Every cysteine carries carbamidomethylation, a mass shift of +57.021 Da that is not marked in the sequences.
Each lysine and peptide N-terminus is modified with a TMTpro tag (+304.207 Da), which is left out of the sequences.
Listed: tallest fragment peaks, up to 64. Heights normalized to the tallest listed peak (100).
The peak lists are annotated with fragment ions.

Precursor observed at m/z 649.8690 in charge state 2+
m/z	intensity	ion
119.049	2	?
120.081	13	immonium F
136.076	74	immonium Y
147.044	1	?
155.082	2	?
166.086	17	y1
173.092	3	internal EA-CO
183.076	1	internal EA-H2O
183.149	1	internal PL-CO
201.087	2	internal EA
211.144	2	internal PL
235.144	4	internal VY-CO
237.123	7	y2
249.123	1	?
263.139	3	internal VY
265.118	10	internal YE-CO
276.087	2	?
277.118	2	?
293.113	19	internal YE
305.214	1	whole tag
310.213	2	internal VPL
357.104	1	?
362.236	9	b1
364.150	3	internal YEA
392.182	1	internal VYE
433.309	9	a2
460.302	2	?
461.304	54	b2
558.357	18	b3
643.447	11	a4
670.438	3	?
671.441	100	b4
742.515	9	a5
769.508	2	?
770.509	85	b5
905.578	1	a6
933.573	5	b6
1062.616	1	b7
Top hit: GVPLVYEAF, 99%
Chemical formula: C57[13C]7H96N10[15N]2O16
Precursor error: -0.6 ppm
Bond coverage: 8 of 8
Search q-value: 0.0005
Peptide ends: one end was not made by the enzyme
Order taken from the database: none

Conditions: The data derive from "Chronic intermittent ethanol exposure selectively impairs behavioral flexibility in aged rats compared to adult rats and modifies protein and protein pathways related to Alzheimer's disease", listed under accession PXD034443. The sample analysed here came from Rattus norvegicus. Sample details: material: hippocampus; time: aged (70 weeks old at start); tmt mix: ethanol gavage and water gavage rats; fraction: 4. Peptides were generated by digestion with trypsin. Tandem mass spectra were obtained on Q Exactive HF.